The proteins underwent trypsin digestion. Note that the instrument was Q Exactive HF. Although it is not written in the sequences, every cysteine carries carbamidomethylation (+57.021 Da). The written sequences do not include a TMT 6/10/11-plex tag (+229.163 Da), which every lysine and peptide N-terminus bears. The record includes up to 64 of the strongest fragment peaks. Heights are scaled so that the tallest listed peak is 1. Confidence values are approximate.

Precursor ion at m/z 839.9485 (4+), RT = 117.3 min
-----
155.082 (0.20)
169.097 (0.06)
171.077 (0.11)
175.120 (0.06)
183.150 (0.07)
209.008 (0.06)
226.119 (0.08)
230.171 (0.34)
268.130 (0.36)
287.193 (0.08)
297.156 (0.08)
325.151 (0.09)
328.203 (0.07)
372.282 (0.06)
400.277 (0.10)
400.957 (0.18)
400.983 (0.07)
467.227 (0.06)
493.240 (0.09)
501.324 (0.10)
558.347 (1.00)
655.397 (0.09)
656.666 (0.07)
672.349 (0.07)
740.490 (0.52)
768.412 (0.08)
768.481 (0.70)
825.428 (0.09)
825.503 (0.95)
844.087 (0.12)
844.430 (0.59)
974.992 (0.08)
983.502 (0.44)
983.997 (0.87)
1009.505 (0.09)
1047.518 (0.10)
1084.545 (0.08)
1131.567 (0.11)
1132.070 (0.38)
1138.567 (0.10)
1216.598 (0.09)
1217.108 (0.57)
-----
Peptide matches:
#1 GLTGPIGPP[Oxidation]GPAGANGEKGEVGPP[Oxidation]GP[Oxidation]AGSAGAR (speculative, 10%)
#2 GLTGPIGPP[Oxidation]GPAGANGEKGEVGP[Oxidation]P[Oxidation]GPAGSAGAR (speculative, 10%)
#3 GLTGPIGP[Oxidation]P[Oxidation]GPAGANGEKGEVGPP[Oxidation]GPAGSAGAR (speculative, 5%)
#4 GLTGPIGPP[Oxidation]GP[Oxidation]AGANGEKGEVGPP[Oxidation]GPAGSAGAR (speculative, 5%)
Too few site-determining ions to place the modification firmly.
Fragment annotation under the best match: 175.120 = y1; 226.119 = internal-GPA; 230.171 = whole tag; 268.130 = internal-GPP[Oxidation]; 287.193 = b1; 297.156 = internal-PAGA; 325.151 = internal-GPP[Oxidation]G; 372.282 = a2; 400.277 = b2; 467.227 = internal-P[Oxidation]GPAGA; 493.240 = internal-PP[Oxidation]GPAG; 501.324 = b3; 558.347 = b4; 655.397 = b5; 740.490 = a6; 768.481 = b6; 825.503 = b7; 1084.545 = y22(2+)